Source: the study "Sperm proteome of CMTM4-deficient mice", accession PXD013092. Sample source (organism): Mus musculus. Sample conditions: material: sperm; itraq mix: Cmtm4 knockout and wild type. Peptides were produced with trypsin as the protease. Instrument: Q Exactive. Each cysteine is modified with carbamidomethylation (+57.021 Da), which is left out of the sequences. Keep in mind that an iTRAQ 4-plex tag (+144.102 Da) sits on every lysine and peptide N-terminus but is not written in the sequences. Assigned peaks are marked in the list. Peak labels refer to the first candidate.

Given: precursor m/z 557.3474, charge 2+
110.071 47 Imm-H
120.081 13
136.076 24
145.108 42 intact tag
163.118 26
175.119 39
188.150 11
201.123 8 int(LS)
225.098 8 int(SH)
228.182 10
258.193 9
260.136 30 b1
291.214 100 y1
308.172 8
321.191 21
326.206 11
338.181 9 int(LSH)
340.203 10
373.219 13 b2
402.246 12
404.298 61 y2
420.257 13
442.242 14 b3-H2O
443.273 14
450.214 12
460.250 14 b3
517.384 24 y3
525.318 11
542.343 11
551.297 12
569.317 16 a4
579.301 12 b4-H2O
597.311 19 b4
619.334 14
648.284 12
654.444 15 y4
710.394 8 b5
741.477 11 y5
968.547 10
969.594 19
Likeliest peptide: DLSHILK
Estimated confidence: secure, 99%
Modified residues: only the fixed ones
Molecular formula: C45[13C]6H88N12[15N]2O13
Calculated mass: 1112.6797 Da
Bonds covered: 6 of 6
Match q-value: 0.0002
From protein: Syntaxin-binding protein 2 (Stxbp2, Q64324)
Protein positions: 325-331
Observed mass: 1112.680 Da
Residues whose order the peaks leave open: none